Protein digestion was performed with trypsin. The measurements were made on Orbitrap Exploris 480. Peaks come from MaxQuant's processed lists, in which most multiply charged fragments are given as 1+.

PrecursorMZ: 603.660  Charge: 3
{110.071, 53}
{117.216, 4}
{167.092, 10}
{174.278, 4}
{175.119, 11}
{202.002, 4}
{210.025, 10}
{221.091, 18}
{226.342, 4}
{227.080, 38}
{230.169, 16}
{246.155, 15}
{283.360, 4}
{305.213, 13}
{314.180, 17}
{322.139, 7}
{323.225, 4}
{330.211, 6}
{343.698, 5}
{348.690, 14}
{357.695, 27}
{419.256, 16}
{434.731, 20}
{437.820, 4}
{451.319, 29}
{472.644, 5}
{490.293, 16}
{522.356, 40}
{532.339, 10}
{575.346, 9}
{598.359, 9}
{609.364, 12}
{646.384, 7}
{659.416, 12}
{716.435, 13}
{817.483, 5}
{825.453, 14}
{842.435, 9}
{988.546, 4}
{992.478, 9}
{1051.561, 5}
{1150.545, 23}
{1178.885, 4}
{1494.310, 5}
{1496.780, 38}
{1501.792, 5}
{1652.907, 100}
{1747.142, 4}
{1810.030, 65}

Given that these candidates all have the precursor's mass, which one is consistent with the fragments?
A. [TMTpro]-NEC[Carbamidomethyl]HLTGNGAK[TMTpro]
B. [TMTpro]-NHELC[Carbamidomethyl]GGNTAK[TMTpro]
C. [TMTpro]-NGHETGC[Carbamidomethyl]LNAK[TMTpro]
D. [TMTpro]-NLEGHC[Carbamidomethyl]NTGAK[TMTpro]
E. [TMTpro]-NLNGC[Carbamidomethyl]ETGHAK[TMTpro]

Pick E, [TMTpro]-NLNGC[Carbamidomethyl]ETGHAK[TMTpro]. The b and y ions that match come to 3 for A, 3 for B, 3 for C, 4 for D and 11 for E.

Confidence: 0.99
Interpreted peaks: imm. H = 110.071, intact tag = 305.213, y3(2+) = 330.211, b1 = 419.256, y1 = 451.319, y2 = 522.356, b2 = 532.339, b3 = 646.384, y3 = 659.416, y4 = 716.435, y5 = 817.483, b6 = 992.478, b8 = 1150.545